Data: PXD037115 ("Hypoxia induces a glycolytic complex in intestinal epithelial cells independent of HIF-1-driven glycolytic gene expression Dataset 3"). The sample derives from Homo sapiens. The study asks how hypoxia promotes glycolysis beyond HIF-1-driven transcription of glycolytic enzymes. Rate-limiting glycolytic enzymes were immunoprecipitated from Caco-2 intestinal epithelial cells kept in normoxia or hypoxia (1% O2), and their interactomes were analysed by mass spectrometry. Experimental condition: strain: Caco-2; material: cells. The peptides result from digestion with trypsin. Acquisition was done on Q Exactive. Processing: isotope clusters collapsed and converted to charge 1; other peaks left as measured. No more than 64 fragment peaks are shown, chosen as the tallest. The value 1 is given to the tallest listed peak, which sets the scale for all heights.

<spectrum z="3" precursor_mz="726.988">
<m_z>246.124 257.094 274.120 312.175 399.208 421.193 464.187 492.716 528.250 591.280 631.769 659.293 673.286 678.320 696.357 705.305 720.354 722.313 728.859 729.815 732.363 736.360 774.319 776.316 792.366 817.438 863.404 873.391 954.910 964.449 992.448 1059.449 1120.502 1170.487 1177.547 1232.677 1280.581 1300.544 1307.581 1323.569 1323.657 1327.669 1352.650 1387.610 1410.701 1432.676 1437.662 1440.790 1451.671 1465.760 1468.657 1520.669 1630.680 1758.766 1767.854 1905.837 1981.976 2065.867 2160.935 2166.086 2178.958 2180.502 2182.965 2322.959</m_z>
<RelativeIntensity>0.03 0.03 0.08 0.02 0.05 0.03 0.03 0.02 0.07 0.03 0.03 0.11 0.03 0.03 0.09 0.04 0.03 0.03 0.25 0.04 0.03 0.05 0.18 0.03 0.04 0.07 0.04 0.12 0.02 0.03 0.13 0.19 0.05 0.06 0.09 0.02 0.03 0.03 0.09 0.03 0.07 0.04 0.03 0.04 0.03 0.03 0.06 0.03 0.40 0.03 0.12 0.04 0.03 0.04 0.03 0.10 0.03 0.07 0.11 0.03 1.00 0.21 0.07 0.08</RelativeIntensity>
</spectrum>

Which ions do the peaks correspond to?
y2 (312.18) | y3 (399.21) | y4 (528.25) | y5 (659.29) | y6 (774.32) | y7 (873.39) | y9 (1059.45) | y12 (1387.61) | y14 (1630.68) | y15 (1758.77) | y16 (1905.84) | y17 (2065.87) | b2 (274.12) | b3 (421.19) | b5 (678.32) | b6 (792.37) | b7 (863.40) | b8 (992.45) | b9 (1120.50) | b10 (1177.55) | b13 (1520.67) | y8-H2O^2+ (492.72) | y10-NH3 (1170.49) | a2 (246.12) | a8 (964.45) | precursor (2178.96)

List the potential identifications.
1. LC(+57.02)FKENAEQGEVDMESHR, 99%

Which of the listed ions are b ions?
b2, b3, b5, b6, b7, b8, b9, b10 and b13.

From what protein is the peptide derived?
CD99 antigen (CD99, P14209), residues 153 to 170.

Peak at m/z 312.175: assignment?
The peak at m/z 312.175 is assigned to y2, which represents the last 2 residues (HR), charge 1+.